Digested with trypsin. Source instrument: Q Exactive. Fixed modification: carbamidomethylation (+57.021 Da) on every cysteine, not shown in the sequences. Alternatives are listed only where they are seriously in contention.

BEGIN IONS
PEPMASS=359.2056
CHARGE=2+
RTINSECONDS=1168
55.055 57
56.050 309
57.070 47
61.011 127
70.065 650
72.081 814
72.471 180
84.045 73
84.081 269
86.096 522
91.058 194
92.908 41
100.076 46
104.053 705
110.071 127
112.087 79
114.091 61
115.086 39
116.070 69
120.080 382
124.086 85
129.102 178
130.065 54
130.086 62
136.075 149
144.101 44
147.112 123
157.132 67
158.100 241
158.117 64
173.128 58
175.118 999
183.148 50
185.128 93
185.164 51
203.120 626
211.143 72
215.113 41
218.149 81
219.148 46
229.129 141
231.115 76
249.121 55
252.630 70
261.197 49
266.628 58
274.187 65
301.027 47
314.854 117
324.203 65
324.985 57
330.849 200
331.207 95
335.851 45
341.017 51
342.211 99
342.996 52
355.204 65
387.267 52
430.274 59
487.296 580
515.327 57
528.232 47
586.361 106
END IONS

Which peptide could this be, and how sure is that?
#1 MVGVVGR	98%

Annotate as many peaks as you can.
175.118 y1; 331.207 y3; 430.274 y4; 487.296 y5; 586.361 y6; 231.115 b2; 215.113 y2-NH3; 203.120 a2; 72.081 imm. V; 104.053 imm. M; 112.087 imm. R-NH3

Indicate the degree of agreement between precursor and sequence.
Theory gives m/z 359.2074; the error is then -5.1 ppm.